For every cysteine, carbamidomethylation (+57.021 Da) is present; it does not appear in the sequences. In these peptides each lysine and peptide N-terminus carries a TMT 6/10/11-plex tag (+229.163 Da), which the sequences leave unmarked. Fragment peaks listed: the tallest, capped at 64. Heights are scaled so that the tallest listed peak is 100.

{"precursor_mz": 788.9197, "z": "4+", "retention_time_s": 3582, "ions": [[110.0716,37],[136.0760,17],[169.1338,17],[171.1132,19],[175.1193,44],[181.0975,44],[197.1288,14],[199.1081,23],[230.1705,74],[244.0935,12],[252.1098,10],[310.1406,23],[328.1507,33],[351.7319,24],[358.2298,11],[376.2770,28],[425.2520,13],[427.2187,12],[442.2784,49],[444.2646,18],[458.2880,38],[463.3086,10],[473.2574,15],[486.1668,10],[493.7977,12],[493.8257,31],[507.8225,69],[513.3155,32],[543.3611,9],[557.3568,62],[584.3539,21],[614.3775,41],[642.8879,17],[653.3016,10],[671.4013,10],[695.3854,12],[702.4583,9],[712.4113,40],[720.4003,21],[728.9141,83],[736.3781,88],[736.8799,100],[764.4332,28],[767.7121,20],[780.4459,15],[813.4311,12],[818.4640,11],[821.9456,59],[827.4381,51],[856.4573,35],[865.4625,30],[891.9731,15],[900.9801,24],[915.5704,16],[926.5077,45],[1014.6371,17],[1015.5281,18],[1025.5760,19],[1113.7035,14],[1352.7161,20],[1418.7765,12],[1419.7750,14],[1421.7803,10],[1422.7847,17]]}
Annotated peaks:
y1 +R 175.1193
y4 +PVA 442.2784
y5 +A 513.3155
y6 +A 584.3539
y7 +Q 712.4113
y8 +D 827.4381
y9 +V 926.5077
y10 +V 1025.5760
y13 +PTE 1352.7161
b2 +KD 702.4583
b2^2 351.7319
b4 +VN 915.5704
b4^2 458.2880
b5 +V 1014.6371
b5^2 507.8225
b6 +V 1113.7035
b6^2 557.3568
b7^2 +N 614.3775
b8^2 +G 642.8879
b9^2 +G 671.4013
b10^2 +D 728.9141
b11^2 +A 764.4332
b12^2 +D 821.9456
b13^2 +S 865.4625
b14^2 +A 900.9801
y4-NH3 425.2520
y7-NH3 695.3854
b10-NH3^2 720.4003
b12-NH3^2 813.4311
b13-H2O^2 856.4573
b14-H2O^2 891.9731
int. PV-CO 169.1338
int. VA 171.1132
int. PT-H2O 181.0975
int. PV 197.1288
int. PT 199.1081
int. DQ 244.0935
int. PTE-H2O 310.1406
int. PTE 328.1507
int. PTEV 427.2187
tag ion 230.1705
Rank 1: KDVNVVNGGDADSAPTEVVDQAAPVAR [0.99]
Mods: only the fixed ones
Formula: C128[13C]8H224N36[15N]2O47
Monoisotopic mass: 3151.6515 Da
Cleavages seen: 20 of 26
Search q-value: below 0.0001
Source protein: Eukaryotic translation initiation factor 2A (eIF2A, Q9VNX8)
Observed mass: 3151.650 Da

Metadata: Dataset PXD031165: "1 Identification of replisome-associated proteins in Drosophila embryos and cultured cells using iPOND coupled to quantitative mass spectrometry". The sample comes from Drosophila melanogaster. Recorded for this sample: extract: iPOND streptavidin pull-down of EdU-labelled nascent chromatin; multiplexed conditions: EdU pulse and thymidine chase replicates. The enzyme used for digestion was trypsin. Ion dissociation was performed by HCD.